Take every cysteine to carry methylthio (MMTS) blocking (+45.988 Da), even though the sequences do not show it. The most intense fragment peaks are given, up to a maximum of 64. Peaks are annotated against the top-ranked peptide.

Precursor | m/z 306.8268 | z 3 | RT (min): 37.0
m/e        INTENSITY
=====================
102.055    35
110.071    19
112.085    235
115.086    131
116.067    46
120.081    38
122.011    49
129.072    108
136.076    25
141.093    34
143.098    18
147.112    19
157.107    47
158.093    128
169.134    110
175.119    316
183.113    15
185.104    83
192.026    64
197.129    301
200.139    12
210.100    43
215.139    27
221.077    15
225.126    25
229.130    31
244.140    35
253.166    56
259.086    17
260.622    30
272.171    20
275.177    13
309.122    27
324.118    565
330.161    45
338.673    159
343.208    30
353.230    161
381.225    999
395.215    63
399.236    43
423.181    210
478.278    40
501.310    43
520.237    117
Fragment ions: 175.119 [y1 +R], 324.118 [y2 +C], 423.181 [y3 +V], 520.237 [y4 +P], 260.622 [y4++], 338.673 [y5++ +R], 395.215 [y6++ +I], 399.236 [b3 +EIR], 157.107 [y1-H2O], 158.093 [y1-NH3], 330.161 [y5-NH3++], 225.126 [b2-H2O], 381.225 [b3-H2O], 478.278 [b4-H2O], 102.055 [a1], 215.139 [a2], 169.134 [internal-PV-CO], 197.129 [internal-PV], 353.230 [internal-RPV]
Call: EIRPVCR [99%]
Modified residues: only the fixed ones
Elemental formula: C37H67N13O10S2
Theoretical neutral mass: 917.4575 Da
Error: +1.1 ppm
Intensity explained: 74%
Backbone bonds with an ion: 6 of 6
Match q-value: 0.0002
Protein: Spliceosome RNA helicase DDX39B (DDX39B, Q5ZHZ0)
Neutral mass: 917.459 Da
Residues whose order the peaks leave open: none

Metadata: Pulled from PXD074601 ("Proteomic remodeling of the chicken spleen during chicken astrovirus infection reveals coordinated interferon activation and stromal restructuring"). The sample material stems from Gallus gallus. Sample details: strain: specific-pathogen-free White Leghorn; material: spleen; time: 4 days post-infection. The peptides come from proteins digested with trypsin. Data acquired on Q Exactive.